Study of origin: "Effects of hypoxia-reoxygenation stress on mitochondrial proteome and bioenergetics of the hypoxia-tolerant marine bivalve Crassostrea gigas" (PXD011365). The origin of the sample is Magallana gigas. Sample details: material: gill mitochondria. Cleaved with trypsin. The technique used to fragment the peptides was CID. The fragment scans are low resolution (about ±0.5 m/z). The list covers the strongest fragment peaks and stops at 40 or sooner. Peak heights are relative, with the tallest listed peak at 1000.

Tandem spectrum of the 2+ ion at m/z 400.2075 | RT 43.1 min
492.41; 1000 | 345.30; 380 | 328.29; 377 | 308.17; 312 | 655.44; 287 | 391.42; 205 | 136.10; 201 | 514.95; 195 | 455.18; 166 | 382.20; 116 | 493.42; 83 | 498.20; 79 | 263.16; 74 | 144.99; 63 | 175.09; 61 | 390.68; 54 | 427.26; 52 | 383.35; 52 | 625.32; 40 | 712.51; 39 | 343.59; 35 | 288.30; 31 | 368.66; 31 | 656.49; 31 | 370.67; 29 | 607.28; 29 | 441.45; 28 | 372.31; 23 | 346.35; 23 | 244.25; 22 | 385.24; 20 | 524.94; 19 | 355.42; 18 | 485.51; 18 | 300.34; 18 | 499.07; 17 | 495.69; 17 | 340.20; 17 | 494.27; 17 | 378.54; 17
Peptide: SGYFGLR (confidence 99%)
Elemental formula: C37H54N10O10
Explained intensity: 78%
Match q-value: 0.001
Precursor neutral mass: 798.400 Da
Assignments: 136.10 imm(Y), 144.99 b2, 175.09 y1, 288.30 y2, 308.17 b3, 328.29 y5++, 345.30 y3, 391.42 precursor-H2O++, 427.26 a4, 455.18 b4, 492.41 y4, 493.42 y4 isotope, 607.28 b6-H2O, 625.32 b6, 655.44 y5, 656.49 y5 isotope, 712.51 y6